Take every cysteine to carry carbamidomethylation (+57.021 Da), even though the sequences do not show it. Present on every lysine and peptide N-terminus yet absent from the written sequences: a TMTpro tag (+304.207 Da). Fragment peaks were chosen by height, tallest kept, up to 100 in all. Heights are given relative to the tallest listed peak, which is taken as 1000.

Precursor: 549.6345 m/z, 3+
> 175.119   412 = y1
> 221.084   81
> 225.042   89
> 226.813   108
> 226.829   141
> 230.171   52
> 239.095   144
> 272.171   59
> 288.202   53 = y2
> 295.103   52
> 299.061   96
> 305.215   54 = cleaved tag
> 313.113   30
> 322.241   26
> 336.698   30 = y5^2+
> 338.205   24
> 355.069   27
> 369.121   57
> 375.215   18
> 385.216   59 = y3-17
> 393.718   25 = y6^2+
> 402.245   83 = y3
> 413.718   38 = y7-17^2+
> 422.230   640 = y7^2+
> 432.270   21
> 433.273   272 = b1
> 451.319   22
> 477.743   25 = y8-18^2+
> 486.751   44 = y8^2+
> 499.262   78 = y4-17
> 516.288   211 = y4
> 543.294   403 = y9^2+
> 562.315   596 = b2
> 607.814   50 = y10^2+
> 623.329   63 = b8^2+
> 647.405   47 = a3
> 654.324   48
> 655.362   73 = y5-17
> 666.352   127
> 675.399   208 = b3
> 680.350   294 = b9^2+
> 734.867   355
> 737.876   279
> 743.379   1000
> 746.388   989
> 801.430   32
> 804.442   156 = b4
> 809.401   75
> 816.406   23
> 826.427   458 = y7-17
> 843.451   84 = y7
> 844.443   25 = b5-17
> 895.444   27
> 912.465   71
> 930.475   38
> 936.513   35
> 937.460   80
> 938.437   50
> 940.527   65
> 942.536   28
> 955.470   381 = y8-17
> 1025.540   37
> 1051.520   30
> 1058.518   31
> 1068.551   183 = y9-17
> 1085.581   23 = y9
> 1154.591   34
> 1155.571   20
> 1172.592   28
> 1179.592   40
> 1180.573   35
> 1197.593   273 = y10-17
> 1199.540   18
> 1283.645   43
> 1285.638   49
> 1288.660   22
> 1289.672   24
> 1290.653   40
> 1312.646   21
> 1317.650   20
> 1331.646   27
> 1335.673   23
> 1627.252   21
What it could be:
1. QELEGNRNNLR, 99%
Calculated monoisotopic mass: 1645.8821 Da
Precursor error: -0.2 ppm
Explained intensity: 52%
From protein: Uncharacterized protein (Bd2697, Q6MJS2)
Neutral mass: 1645.882 Da
Residues whose order the peaks leave open: none

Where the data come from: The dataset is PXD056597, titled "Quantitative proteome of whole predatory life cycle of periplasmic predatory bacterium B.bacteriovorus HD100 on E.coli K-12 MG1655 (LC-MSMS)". organism=Bdellovibrio bacteriovorus HD100. Sample conditions: strain: HD100 and K-12 MG1655; material: cell pellet; genotype: wild type; medium: Ca/HEPES buffer. Peptides were produced with trypsin as the protease. Mass spectrometer used: Orbitrap Fusion Lumos.